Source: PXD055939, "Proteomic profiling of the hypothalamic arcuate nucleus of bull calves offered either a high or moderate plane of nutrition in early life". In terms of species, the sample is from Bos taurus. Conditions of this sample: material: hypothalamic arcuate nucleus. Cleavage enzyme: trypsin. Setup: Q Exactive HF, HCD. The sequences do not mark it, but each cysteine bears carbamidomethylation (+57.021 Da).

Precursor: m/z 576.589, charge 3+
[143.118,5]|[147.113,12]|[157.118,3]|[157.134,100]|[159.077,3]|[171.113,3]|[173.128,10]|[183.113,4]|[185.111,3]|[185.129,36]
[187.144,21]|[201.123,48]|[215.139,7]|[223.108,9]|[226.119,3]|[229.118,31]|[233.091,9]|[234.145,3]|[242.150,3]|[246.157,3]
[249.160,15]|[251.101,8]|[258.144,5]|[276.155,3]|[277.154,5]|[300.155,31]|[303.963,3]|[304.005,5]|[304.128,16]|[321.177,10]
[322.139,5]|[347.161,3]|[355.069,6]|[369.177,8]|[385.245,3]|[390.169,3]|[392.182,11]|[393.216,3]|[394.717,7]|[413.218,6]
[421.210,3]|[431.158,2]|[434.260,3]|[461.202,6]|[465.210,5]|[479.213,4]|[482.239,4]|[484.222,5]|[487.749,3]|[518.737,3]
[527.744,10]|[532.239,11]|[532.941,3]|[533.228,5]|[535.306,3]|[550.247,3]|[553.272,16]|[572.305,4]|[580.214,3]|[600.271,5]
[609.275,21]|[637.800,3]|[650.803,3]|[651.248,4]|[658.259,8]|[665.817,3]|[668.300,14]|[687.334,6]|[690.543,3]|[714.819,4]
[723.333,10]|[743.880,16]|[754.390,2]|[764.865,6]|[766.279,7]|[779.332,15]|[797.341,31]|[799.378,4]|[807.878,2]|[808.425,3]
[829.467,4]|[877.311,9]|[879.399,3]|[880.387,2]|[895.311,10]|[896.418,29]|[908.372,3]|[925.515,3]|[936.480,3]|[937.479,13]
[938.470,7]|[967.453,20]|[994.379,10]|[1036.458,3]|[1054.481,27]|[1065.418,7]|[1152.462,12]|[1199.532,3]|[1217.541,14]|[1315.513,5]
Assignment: ALDIYSAVEDAS[+79.9663]HEK [99%]
Theoretical neutral mass: 1726.7451 Da
Bonds covered: 13 of 14
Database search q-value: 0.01
Protein: Cocaine- and amphetamine-regulated transcript protein (CARTPT, Q68RJ9)
Protein positions: 37-51
Observed mass: 1726.745 Da
Annotation:
mz,ion
143.12,int. AV-CO
147.11,y1
157.13,a2
159.08,int. SA
171.11,int. AV
185.13,b2
201.12,int. LD-CO
223.11,int. YS-CO
229.12,int. LD
233.09,int. YS-H2O
249.16,int. IY-CO
251.10,int. YS
258.14,y2-H2O
276.16,y2
277.15,int. IY
300.16,b3
304.13,int. YSA-H2O
322.14,int. YSA
392.18,int. DIY
413.22,y3
421.21,int. YSAV
479.21,int. DIYS
482.24,y4-H3PO4
484.22,y9-H3PO4^2+
527.74,y10-H3PO4^2+
553.27,y5-H3PO4
580.21,y4
609.28,y11-H3PO4^2+
651.25,y5
658.26,y11^2+
665.82,y12-H3PO4^2+
668.30,y6-H3PO4
714.82,y12^2+
723.33,y13-H3PO4^2+
766.28,y6
797.34,y7-H3PO4
877.31,y7-H2O
895.31,y7
896.42,y8-H3PO4
967.45,y9-H3PO4
994.38,y8
1054.48,y10-H3PO4
1065.42,y9
1152.46,y10
1217.54,y11-H3PO4
1315.51,y11